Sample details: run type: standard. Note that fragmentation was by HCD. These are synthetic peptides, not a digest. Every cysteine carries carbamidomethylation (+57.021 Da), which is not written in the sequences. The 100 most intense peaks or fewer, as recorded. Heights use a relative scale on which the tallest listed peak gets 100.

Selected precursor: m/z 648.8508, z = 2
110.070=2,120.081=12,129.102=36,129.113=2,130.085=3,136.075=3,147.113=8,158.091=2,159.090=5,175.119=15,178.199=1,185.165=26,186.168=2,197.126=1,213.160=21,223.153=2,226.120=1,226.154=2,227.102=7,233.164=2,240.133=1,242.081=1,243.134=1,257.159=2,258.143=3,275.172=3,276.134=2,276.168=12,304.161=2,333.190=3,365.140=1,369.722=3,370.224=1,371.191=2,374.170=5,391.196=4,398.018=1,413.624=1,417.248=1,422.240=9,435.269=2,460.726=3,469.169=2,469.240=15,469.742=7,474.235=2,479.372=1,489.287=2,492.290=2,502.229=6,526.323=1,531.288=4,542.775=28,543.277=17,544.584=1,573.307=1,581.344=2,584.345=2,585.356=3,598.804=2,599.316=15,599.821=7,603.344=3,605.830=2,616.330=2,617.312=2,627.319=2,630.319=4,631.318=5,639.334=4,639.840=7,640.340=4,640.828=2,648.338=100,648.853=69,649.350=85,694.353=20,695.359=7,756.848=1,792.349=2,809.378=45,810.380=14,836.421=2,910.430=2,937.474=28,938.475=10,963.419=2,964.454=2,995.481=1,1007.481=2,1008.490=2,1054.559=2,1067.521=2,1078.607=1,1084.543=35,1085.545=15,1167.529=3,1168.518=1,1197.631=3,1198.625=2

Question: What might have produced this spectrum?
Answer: VLFKDYNLER
Estimated probability: 99%
Runners-up: n/a

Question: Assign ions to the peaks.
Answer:
y1	175.119
y2	304.161
y3	417.248
y4	531.288
y5	694.353
y6	809.378
y7	937.474
y7++	469.240
y8	1084.543
y8++	542.775
y9	1197.631
y9++	599.316
b2	213.160
b5	603.344
y1-NH3	158.091
y6-NH3	792.349
y7-NH3++	460.726
y8-NH3	1067.521
a2	185.165
precursor-H2O++	639.840
precursor++	648.853
internal LE	243.134
internal FK	276.168
internal FKD	391.196
imm(F)	120.081
imm(R)	129.113
imm(Y)	136.075
a2 13C	186.168
y7++ 13C	469.742
y8++ 13C	543.277
y9++ 13C	599.821
precursor-H2O++ 13C	640.340
precursor++ 13C	649.350
y5 13C	695.359
y6 13C	810.380
y7 13C	938.475
y8 13C	1085.545
y9 13C	1198.625

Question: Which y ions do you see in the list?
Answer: y1, y2, y3, y4, y5, y6, y7, y8 and y9.

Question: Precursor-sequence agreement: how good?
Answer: theoretical_mz=648.8510; error=-0.3 ppm.

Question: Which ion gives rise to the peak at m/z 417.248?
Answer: m/z 417.248 is labelled y3, which refers to the last 3 residues (LER), charge 1+.